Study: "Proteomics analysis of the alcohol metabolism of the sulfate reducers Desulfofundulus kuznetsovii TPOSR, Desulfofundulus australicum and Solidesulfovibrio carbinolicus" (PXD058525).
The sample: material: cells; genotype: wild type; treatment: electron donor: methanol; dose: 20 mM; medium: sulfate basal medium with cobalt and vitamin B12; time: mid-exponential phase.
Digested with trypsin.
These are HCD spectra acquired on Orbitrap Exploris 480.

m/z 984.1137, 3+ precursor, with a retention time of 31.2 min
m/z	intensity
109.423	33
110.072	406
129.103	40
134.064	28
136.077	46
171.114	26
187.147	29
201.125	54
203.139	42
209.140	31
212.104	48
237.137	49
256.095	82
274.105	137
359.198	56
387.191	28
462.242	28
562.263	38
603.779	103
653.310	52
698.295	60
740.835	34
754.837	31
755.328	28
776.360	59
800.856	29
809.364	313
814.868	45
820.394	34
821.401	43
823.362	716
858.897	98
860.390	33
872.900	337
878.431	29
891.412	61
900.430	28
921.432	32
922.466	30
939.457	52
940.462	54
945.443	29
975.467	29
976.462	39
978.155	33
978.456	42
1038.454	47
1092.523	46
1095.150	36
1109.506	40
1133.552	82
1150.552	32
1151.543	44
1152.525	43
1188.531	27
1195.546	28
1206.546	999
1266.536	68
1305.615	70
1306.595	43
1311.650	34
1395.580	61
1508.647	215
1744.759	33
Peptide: YSSQDADRIDDELHVPAFDVDREGGGS 0.90
PTMs: none
Monoisotopic mass: 2949.3013 Da
Intensity explained: 65%
Source protein: PilZ domain-containing protein (C3Y92_08300, A0A4V0YQR6)
Protein positions: 99-125
Residues the ladder does not order: Y1-D7, R8-D10, F18-D19, V20-D21, R22-S27
Matched peaks:
562.263 y6
776.360 y8
1038.454 y10
1109.506 y11
1206.546 y12
603.779 y12 2+
1305.615 y13
653.310 y13 2+
900.430 y17 2+
1092.523 y20 2+
1266.536 b11
1395.580 b12
698.295 b12 2+
1508.647 b13
754.837 b13 2+
823.362 b14 2+
872.900 b15 2+
921.432 b16 2+
1188.531 y12-H2O
891.412 y17-H2O 2+
978.456 p-NH3 3+
209.140 int HV-CO
237.137 int HV
110.072 imm. H
136.077 imm. Y